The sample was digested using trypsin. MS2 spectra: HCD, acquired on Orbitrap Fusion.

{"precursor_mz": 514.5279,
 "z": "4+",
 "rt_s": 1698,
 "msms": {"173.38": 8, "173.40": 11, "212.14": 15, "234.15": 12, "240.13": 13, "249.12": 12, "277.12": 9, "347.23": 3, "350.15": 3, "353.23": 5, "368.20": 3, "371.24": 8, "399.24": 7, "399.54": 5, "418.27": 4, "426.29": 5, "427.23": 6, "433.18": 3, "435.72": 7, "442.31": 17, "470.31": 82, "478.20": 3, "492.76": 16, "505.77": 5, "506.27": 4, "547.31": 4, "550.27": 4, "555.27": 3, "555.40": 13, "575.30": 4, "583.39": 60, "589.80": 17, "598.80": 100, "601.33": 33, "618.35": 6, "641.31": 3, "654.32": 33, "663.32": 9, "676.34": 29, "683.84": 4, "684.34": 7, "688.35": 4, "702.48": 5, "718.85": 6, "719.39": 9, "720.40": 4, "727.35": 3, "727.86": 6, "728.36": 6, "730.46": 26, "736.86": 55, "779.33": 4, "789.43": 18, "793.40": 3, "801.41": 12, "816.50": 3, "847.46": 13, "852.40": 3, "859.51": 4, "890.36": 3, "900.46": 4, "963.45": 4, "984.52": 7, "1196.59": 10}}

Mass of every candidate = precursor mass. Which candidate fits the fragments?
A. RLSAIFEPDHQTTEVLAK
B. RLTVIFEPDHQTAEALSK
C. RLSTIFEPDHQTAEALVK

B. Ion types: b and y; matched: 1 for A, 20 for B and 4 for C.

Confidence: very strong
Ion assignments: 234.15 y2 | 249.12 internal-FE-CO | 277.12 internal-FE | 347.23 y3 | 350.15 internal-PDH | 371.24 b3 | 399.54 y11 3+ | 418.27 y4 | 442.31 a4 | 470.31 b4 | 478.20 internal-PDHQ | 492.76 y9 2+ | 547.31 y5 | 550.27 y10 2+ | 555.40 a5 | 583.39 b5 | 589.80 y11-H2O 2+ | 598.80 y11 2+ | 618.35 y6 | 654.32 y12-H2O 2+ | 663.32 y12 2+ | 727.86 y13-H2O 2+ | 728.36 y13-H2O 2+ isotope | 730.46 b6 | 736.86 y13 2+ | 793.40 y14 2+ | 847.46 y8 | 859.51 b7 | 984.52 y9 | 1196.59 y11